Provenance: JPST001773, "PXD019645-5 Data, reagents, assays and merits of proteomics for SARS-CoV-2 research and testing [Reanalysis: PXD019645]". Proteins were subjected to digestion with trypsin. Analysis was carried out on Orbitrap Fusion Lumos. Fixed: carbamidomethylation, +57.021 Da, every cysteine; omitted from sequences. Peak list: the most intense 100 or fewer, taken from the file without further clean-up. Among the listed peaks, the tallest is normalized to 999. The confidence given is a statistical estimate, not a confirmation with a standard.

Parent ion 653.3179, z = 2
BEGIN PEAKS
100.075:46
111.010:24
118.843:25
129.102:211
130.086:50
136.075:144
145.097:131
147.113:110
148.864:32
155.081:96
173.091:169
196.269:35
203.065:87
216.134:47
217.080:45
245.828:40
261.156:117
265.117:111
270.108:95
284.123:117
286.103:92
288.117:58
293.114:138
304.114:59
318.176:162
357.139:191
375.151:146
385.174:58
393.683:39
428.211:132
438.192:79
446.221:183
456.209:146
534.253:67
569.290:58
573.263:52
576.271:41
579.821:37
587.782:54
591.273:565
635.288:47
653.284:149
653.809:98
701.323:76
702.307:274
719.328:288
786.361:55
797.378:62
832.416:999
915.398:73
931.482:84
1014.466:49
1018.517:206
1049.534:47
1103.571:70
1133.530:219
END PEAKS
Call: ATDSVLQGSEGNK, probability 99%
Calculated mass: 1304.6208 Da
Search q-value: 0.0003
Precursor neutral mass: 1304.621 Da
Annotation: 129.102 [y_1-H2O], 130.086 [y_1-NH3], 145.097 [a_2], 147.113 [y_1], 155.081 [b_2-H2O], 173.091 [b_2], 203.065 [internal DS], 217.080 [internal TD], 261.156 [y_2], 270.108 [b_3-H2O], 286.103 [internal TDS-H2O], 288.117 [b_3], 304.114 [internal TDS], 318.176 [y_3], 357.139 [b_4-H2O], 375.151 [b_4], 456.209 [b_5-H2O], 534.253 [y_5], 569.290 [b_6-H2O], 573.263 [y_6-H2O], 591.273 [y_6], 701.323 [y_7-H2O], 702.307 [y_7-NH3], 719.328 [y_7], 832.416 [y_8], 931.482 [y_9], 1018.517 [y_10], 1133.530 [y_11]